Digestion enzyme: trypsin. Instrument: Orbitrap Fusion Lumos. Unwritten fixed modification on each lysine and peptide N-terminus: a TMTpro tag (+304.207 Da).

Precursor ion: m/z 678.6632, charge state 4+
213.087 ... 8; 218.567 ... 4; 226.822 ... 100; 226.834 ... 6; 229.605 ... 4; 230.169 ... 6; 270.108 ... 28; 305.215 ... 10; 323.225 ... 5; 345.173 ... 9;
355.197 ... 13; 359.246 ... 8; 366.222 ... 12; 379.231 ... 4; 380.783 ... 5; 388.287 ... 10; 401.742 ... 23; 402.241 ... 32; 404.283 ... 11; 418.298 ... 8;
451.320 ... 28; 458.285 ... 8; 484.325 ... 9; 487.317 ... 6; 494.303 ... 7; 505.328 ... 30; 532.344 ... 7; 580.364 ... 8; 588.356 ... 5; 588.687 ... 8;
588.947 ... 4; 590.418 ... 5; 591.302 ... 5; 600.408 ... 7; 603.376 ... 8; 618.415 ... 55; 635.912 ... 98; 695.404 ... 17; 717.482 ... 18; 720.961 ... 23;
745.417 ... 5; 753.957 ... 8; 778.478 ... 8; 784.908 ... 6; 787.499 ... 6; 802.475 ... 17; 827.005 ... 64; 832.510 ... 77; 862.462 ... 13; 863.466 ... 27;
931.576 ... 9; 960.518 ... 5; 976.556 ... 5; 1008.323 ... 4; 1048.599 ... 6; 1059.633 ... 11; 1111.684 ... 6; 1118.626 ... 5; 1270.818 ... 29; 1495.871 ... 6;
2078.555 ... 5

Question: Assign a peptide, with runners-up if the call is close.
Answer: VTIVDVQPDGLPGLSKPLVR 99%

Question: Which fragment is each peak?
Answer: 213.087 PD internal | 270.108 PDG internal | 305.215 intact tag | 355.197 PGLS internal | 404.283 b1 | 484.325 y4 | 487.317 b2-H2O | 505.328 b2 | 590.418 a3 | 600.408 b3-H2O | 618.415 b3 | 635.912 y9 2+ | 717.482 b4 | 720.961 y11 2+ | 778.478 y12 2+ | 787.499 PGLSK internal | 827.005 y13 2+ | 832.510 b5 | 931.576 b6 | 1059.633 b7 | 1270.818 y9

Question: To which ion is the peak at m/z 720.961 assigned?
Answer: You are looking at y11 2+ at m/z 720.961, which corresponds to the last 11 residues (GLPGLSKPLVR), charge 2+.

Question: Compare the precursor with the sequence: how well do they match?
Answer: The expected m/z is 678.6633, making the error -0.2 ppm.

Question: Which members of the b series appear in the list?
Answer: b1, b2, b3, b4, b5, b6 and b7.

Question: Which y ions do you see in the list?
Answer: y4, y9, y11, y12 and y13.